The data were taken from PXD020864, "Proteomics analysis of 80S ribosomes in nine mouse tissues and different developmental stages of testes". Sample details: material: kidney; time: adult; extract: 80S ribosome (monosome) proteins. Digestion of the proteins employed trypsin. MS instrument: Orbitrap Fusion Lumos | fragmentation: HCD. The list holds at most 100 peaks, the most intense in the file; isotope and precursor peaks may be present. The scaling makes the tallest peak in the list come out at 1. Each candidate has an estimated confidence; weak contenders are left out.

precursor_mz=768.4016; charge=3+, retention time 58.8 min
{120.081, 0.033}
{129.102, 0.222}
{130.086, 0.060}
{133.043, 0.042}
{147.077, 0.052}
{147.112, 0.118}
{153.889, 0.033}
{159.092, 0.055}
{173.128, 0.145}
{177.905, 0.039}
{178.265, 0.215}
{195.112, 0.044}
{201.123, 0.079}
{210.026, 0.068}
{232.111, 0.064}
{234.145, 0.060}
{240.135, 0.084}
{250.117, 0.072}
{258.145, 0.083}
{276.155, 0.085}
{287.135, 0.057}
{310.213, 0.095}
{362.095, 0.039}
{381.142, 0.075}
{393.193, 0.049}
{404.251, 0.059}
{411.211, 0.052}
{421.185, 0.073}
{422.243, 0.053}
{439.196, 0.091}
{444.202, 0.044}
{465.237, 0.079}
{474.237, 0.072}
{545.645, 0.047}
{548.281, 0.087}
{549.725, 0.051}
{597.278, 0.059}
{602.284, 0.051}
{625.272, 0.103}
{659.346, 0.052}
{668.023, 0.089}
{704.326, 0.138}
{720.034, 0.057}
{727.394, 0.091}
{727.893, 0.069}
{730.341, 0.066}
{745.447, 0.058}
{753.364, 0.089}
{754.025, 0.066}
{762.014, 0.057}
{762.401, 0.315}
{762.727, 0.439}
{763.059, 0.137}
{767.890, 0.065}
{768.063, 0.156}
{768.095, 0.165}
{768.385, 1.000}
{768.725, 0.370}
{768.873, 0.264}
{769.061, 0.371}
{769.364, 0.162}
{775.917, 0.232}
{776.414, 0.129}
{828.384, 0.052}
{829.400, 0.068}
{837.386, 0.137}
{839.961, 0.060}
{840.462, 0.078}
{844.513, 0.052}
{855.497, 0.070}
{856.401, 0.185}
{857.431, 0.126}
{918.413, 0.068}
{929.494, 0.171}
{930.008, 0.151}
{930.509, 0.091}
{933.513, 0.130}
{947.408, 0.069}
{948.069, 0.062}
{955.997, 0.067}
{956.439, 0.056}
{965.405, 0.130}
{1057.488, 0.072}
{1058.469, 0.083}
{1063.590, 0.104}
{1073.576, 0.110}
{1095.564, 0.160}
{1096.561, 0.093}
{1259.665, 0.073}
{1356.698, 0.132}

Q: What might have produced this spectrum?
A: ETAHWKPPPWNDVDILKEK 99%

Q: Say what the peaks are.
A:
129.102: y1-18
130.086: y1-17
147.112: y1
159.092: Imm-W
258.145: y2-18
276.155: y2
404.251: y3
421.185: b4-18
439.196: b4
465.237: b8-18(2+)
474.237: b8(2+)
597.278: a5
625.272: b5
668.023: y16(3+)
727.394: y12(2+)
727.893: y12(2+) M+1
730.341: b12(2+)
745.447: y6
753.364: b6
762.401: precursor-18(3+)
775.917: y13(2+)
776.414: y13(2+) M+1
828.384: b14-18(2+)
837.386: b14(2+)
839.961: y14(2+)
840.462: y14(2+) M+1
844.513: y7
1073.576: y9
1259.665: y10
1356.698: y11